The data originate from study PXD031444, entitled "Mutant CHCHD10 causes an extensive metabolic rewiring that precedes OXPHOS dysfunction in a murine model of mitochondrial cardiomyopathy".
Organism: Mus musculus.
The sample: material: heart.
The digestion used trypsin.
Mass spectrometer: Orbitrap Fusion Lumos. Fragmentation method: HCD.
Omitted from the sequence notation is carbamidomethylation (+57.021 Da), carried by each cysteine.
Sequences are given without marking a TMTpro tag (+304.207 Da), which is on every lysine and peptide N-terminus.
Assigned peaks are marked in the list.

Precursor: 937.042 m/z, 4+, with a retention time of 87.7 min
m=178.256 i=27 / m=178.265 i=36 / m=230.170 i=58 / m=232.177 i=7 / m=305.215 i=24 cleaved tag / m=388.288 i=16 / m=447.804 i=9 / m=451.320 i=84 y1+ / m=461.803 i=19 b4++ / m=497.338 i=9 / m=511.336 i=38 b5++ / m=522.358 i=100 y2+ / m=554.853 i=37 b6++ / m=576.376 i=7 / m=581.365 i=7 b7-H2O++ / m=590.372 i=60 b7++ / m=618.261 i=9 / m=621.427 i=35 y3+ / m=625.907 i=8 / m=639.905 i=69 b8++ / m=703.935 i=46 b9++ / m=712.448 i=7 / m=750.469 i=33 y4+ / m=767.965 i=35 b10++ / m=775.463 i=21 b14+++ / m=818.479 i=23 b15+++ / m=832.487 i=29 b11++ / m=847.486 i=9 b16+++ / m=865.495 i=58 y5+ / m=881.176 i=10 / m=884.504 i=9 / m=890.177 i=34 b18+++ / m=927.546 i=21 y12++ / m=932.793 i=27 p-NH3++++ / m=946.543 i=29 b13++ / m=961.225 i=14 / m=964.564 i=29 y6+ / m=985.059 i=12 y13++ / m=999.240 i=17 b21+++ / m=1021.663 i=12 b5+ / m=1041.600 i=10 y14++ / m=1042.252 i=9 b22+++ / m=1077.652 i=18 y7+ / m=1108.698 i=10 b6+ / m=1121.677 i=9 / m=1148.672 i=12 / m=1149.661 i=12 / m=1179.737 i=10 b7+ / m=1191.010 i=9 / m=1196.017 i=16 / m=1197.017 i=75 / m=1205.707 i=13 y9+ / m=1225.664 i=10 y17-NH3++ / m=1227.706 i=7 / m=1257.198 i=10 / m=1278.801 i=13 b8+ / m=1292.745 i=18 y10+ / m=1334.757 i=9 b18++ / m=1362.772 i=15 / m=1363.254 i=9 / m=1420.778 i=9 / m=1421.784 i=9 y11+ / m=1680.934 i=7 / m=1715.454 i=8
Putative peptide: GKGAVSAVQQELDKESGALVDEVAK
Chance of being right: 99%
Also possible: -
PTMs: only the fixed ones | Monoisotopic mass: 3744.1415 Da | Bond coverage: 20 of 24 | Taxon: Mus musculus | Neutral mass: 3744.139 Da